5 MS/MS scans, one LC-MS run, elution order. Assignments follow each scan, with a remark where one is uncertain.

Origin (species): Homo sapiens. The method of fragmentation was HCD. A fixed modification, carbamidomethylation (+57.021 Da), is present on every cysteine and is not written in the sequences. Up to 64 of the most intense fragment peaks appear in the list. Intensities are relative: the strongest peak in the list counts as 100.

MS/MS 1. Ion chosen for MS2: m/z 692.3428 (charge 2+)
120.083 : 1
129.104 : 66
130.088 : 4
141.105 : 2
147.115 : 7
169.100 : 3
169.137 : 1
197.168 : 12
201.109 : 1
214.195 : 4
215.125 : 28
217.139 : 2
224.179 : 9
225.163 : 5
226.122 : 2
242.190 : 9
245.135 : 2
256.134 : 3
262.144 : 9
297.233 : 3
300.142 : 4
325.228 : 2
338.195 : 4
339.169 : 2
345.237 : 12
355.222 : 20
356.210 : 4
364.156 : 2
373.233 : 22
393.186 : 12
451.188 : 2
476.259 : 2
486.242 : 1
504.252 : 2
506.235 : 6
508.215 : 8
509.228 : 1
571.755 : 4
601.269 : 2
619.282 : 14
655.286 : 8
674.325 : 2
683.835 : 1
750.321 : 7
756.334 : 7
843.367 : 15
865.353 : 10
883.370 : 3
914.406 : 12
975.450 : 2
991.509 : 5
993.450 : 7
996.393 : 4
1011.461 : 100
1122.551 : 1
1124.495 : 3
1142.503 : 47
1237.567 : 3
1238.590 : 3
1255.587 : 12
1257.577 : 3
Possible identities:
1. KIMPASTFDMDK (99%)
Chemical formula: C60H98N14O19S2
Error: +9.8 ppm
Precursor neutral mass: 1382.671 Da
Peaks accounted for: 120.08 imm F, 129.10 y1-H2O+, 130.09 y1-NH3+, 141.11 int PA-CO, 147.12 y1+, 169.10 int PA, 214.20 a2+, 217.14 int IM-CO, 224.18 b2-H2O+, 225.16 b2-NH3+, 242.19 b2+, 245.14 int IM, 256.13 int PAS, 262.14 y2+, 300.14 int MPA, 345.24 a3+, 355.22 b3-H2O+, 356.21 b3-NH3+, 364.16 int TFD, 373.23 b3+, 393.19 y3+, 451.19 int STFD, 504.25 int PASTF, 506.24 y9++, 508.22 y4+, 571.76 y10++, 619.28 int PASTFD, 655.29 y5+, 683.84 parent-NH3++, 756.33 y6+, 843.37 y7+, 914.41 y8+, 991.51 b9+, 993.45 y9-H2O+, 1011.46 y9+, 1122.55 b10+, 1124.50 y10-H2O+, 1142.50 y10+, 1237.57 b11+, 1255.59 y11+

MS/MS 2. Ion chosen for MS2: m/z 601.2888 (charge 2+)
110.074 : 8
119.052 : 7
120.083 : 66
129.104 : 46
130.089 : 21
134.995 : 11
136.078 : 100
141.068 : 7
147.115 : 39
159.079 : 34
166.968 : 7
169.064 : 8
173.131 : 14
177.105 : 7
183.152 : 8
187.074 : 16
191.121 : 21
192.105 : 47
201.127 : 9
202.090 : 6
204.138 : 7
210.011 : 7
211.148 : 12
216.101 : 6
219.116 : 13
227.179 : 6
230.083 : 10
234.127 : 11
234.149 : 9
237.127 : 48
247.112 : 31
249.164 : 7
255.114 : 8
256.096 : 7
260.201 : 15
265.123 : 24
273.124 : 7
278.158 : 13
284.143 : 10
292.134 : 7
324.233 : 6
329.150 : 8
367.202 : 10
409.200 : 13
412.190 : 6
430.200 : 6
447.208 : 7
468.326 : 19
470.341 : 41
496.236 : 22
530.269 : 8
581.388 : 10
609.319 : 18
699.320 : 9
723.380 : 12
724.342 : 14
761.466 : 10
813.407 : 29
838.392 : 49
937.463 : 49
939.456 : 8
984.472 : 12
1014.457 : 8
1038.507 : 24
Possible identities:
1. YTVNDLSMMK (99%)
Chemical formula: C51H84N12O17S2
Error: +9.3 ppm
Precursor neutral mass: 1200.563 Da
Peaks accounted for: 129.10 y1-H2O+, 130.09 y1-NH3+, 136.08 imm Y, 147.12 y1+, 173.13 int TV-CO, 201.13 int TV, 230.08 int ND, 237.13 a2+, 247.11 b2-H2O+, 265.12 b2+, 278.16 y2+, 329.15 int VND, 409.20 y3+, 430.20 int TVND, 496.24 y4+, 609.32 y5+, 724.34 y6+, 838.39 y7+, 937.46 y8+, 1038.51 y9+

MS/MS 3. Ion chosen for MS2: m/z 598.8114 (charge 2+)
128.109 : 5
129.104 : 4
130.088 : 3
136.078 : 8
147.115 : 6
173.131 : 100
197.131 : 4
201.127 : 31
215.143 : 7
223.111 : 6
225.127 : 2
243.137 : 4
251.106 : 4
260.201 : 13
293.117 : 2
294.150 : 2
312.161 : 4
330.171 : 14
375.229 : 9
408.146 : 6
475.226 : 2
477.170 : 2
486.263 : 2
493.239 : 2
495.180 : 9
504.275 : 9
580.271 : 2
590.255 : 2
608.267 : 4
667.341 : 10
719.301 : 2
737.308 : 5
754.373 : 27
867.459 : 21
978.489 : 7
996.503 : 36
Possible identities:
1. SIELSYEDIK (99%)
Chemical formula: C53H85N11O20
Error: +9.2 ppm
Precursor neutral mass: 1195.608 Da
Peaks accounted for: 129.10 y1-H2O+, 130.09 y1-NH3+, 136.08 imm Y, 147.12 y1+, 173.13 a2+, 201.13 b2+, 215.14 int IE-CO, 223.11 int SY-CO, 225.13 int IE-H2O, 243.14 int IE, 251.11 int SY, 260.20 y2+, 293.12 int YE, 312.16 b3-H2O+, 330.17 b3+, 375.23 y3+, 408.15 int YED, 486.26 y4-H2O+, 493.24 int ELSY, 495.18 int SYED, 504.28 y4+, 667.34 y5+, 754.37 y6+, 867.46 y7+, 978.49 y8-H2O+, 996.50 y8+

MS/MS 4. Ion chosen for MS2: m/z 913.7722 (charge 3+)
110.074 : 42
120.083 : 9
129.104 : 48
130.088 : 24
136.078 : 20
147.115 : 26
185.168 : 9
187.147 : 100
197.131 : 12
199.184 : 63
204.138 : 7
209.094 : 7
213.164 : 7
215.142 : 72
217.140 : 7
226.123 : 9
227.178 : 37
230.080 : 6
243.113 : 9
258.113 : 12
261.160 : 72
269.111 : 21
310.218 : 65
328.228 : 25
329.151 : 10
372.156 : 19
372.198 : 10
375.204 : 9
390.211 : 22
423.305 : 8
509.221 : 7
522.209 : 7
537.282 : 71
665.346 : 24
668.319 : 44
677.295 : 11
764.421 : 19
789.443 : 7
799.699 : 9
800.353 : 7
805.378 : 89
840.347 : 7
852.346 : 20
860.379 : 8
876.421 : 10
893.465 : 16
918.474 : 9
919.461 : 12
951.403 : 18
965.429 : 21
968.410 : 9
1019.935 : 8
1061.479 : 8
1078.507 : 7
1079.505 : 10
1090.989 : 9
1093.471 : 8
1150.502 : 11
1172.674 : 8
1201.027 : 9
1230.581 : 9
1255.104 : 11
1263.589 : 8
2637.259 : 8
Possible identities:
1. [+43.0058]-IDHNQEILLTIVNDCIHMFENK (50%)
2. anything else (50%)
Precursor neutral mass: 2738.295 Da
Peaks accounted for: 110.07 imm H, 120.08 imm F, 129.10 a1+, 130.09 y1-NH3+, 147.12 y1+, 261.16 y2+, 668.32 y5+, 805.38 y6+

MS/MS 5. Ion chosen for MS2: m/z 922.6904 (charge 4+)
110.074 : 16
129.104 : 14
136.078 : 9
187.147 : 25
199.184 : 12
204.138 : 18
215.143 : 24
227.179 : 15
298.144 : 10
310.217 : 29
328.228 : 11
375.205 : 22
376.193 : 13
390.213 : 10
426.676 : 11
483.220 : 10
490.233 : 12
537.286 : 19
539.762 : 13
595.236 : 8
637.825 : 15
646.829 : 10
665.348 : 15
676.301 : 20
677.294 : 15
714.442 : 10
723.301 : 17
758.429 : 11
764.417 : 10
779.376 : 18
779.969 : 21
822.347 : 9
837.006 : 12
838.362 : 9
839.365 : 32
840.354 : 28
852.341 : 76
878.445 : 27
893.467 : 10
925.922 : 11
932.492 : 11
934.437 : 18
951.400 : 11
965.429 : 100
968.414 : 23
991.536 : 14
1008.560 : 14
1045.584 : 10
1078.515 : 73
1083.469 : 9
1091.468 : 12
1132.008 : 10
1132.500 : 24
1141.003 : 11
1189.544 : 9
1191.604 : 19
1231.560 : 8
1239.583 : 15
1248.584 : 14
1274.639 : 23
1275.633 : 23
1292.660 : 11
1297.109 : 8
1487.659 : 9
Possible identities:
1. [+42.0106]-IDHNQEILLTIVNDCIHMFENKEYGEDGNGK (60%)
2. anything else (40%)
Precursor neutral mass: 3686.732 Da
Peaks accounted for: 110.07 imm H, 129.10 y1-H2O+, 136.08 imm Y, 204.14 y2+, 375.21 y4+, 490.23 y5+, 676.30 y7+, 764.42 b13-H2O++, 822.35 y8-NH3+, 839.37 y8+, 925.92 y16-NH3++, 934.44 y16++, 968.41 y9+